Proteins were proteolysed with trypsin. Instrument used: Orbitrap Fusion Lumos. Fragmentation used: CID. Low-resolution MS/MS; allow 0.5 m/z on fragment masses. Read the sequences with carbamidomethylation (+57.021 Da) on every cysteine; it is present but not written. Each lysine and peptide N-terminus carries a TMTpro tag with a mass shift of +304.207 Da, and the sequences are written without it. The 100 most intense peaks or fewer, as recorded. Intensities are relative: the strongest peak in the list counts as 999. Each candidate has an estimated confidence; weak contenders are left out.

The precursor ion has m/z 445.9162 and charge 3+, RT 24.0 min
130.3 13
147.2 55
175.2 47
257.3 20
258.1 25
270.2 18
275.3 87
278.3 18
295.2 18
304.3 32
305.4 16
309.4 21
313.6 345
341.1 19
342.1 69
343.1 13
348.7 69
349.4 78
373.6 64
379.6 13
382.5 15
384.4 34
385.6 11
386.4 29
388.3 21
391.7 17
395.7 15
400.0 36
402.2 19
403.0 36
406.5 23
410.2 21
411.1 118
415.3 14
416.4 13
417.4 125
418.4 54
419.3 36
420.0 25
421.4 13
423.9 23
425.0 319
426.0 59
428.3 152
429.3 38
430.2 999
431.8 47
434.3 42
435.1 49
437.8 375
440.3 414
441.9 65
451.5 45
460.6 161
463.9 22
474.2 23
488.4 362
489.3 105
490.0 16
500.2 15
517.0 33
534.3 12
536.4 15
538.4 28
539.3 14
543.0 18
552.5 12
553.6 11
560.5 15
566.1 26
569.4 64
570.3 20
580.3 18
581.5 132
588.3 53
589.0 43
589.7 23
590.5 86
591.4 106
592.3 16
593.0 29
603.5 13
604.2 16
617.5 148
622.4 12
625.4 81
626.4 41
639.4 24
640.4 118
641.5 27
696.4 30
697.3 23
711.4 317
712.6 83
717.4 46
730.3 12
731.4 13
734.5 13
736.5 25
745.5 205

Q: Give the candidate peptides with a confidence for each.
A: TYAAHALER
Estimated probability: 99%

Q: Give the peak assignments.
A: parent-H2O(3+) = 440.3 | y4 = 488.4 | y5(2+) = 313.6 | b5(2+) = 425.0 | b4 = 711.4 | b6(2+) = 460.6 | b8(2+) = 581.5 | y3 = 417.4 | b3 = 640.4 | y4 isotope = 489.3 | b4 isotope = 712.6 | y5 = 625.4 | y6(2+) = 348.7 | b2 = 569.4 | y1 = 175.2 | y5 isotope = 626.4 | y7(2+) = 384.4 | y6 = 696.4 | b3 isotope = 641.5 | b2 isotope = 570.3

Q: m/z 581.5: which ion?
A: m/z 581.5: b8(2+), the first 8 residues (TYAAHALE), charge 2+.

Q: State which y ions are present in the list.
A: y1, y3, y4, y5, y6 and y7.